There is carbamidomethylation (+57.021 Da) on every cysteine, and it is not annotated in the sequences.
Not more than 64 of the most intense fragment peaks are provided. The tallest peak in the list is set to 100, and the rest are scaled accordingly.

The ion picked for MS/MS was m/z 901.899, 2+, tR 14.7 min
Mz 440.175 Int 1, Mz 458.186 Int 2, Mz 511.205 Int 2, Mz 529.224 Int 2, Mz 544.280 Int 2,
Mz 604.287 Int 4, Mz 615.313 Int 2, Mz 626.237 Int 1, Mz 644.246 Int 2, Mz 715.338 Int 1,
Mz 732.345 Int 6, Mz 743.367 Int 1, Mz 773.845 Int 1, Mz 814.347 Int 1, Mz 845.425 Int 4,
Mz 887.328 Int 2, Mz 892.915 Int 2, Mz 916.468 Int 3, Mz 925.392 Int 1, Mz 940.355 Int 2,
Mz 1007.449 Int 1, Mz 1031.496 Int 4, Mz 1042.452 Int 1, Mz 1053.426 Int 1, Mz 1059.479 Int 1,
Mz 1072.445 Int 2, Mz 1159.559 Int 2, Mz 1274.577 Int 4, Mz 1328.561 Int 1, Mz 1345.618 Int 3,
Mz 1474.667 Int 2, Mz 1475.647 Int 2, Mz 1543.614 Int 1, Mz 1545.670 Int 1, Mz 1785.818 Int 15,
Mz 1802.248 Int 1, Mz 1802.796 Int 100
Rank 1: EQAEADQDALQEEAQK - 0.99
Mods: none
Share of listed intensity explained: 82%
Bond coverage: 11 of 15
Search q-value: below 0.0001
Protein: Uncharacterized protein (PDIGIT_LOCUS9259, A0A9W4UK55)
Position in protein: 750-765
Organism: Periconia digitata
Neutral mass: 1801.783 Da
Order not fixed by the main ion series: E1-Q2, E13-K16
Identified fragments: 604.29 y5+; 732.35 y6+; 845.43 y7+; 916.47 y8+; 1031.50 y9+; 1159.56 y10+; 1274.58 y11+; 1345.62 y12+; 1474.67 y13+; 1545.67 y14+; 458.19 b4+; 529.22 b5+; 644.25 b6+; 887.33 b8+; 1328.56 b12+; 715.34 y6-NH3+; 440.18 b4-H2O+; 511.21 b5-H2O+; 626.24 b6-H2O+; 940.36 b9-H2O+; 1053.43 b10-H2O+; 892.92 precursor-H2O++; 1802.80 precursor+

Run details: The biological material was derived from Periconia digitata. Sample details: strain: Y3 (CNCM I-4278); material: mycelium. The protein sample was treated with trypsin for digestion. Acquisition instrument: timsTOF Pro.